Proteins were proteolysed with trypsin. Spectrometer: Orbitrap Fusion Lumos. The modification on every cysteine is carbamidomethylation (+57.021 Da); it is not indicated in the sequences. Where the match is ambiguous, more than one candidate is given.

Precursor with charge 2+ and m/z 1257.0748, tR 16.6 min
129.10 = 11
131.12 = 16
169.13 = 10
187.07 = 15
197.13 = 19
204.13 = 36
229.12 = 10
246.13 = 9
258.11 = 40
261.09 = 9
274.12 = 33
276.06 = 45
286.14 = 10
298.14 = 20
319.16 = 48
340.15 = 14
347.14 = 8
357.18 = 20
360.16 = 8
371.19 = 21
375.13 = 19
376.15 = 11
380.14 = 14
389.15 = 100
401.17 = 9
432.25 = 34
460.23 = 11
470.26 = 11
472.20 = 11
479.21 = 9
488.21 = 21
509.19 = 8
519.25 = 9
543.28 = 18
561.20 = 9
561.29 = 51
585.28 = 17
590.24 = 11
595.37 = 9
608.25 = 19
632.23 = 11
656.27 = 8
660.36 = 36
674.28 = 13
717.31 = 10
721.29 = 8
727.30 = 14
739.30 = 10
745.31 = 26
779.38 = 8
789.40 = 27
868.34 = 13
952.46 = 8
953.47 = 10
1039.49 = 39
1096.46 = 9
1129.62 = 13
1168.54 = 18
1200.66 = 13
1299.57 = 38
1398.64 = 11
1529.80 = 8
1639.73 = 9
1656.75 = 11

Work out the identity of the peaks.
129.10 y1-H2O | 187.07 internal GE | 204.13 y2 | 229.12 internal EV | 246.13 a2 | 258.11 internal QE | 261.09 internal ME | 274.12 b2 | 276.06 internal CD | 286.14 internal VGE | 319.16 y3 | 357.18 internal QEV | 360.16 internal EVM | 371.19 internal IQE | 375.13 internal CDV | 380.14 internal ESY | 389.15 b3 | 401.17 internal DVGE | 432.25 y4 | 470.26 internal IQEV | 479.21 internal SYEV | 488.21 b4 | 509.19 internal ESYE | 543.28 y5-H2O | 561.29 y5 | 656.27 b6-H2O | 660.36 y6 | 674.28 b6 | 727.30 b7-H2O | 745.31 b7 | 789.40 y7 | 952.46 y8 | 953.47 y8+i | 1039.49 y9 | 1168.54 y10 | 1299.57 y11 | 1398.64 y12

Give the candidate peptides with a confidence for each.
LCDVGEAIQEVMESYEVEIDGK - 99%

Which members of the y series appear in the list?
y2, y3, y4, y5, y6, y7, y8, y9, y10, y11 and y12.

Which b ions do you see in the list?
b2, b3, b4, b6 and b7.

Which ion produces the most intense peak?
The annotation at m/z 389.15 is b3, which stands for the first 3 residues (LCD), charge 1+.

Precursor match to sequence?
Compared with the calculated m/z (1257.0747), the error amounts to 0.0 ppm.